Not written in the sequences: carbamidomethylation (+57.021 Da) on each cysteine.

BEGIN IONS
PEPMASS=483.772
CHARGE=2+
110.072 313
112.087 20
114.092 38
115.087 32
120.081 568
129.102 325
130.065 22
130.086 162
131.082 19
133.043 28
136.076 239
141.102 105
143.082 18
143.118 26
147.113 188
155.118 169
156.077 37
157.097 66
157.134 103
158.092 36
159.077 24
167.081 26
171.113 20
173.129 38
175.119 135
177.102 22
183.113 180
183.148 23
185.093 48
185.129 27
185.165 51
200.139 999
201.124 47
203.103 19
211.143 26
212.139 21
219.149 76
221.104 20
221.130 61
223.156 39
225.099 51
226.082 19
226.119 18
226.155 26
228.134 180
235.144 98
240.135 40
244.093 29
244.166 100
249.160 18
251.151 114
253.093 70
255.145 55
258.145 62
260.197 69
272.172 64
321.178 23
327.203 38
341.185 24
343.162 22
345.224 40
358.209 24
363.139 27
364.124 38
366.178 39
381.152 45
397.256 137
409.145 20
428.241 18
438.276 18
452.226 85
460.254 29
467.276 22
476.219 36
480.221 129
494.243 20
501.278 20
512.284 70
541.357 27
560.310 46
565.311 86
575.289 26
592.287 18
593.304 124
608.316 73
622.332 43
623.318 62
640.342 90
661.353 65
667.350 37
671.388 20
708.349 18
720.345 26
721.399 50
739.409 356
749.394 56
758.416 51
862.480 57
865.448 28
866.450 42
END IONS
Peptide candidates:
1. NIVQDHLK | 0.99
Elemental formula: C42H71N13O13; Explained intensity: 43%; Measured neutral mass: 965.529 Da; Order not shown by the fragments: N1-I2
Assignments: 147.113 -> y1; 260.197 -> y2; 397.256 -> y3; 512.284 -> y4; 640.342 -> y5; 739.409 -> y6; 228.134 -> b2; 327.203 -> b3; 129.102 -> y1-H2O; 130.086 -> y1-NH3; 622.332 -> y5-H2O; 623.318 -> y5-NH3; 721.399 -> y6-H2O; 200.139 -> a2; 343.162 -> int(VQD); 366.178 -> int(DHL); 381.152 -> int(QDH); 480.221 -> int(VQDH); 110.072 -> imm(H)

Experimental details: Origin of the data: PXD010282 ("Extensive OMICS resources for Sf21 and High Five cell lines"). Organisms in this study: Spodoptera frugiperda and Trichoplusia ni. The sample: strain: Sf21; material: cells; extract: tryptic peptides, high pH reversed-phase prefractionated; method: MaxQuant Andromeda peak list, HCD FTMS. The protease used was trypsin. The peak lists were processed by MaxQuant, which moves fragments of known charge to their 1+ m/z.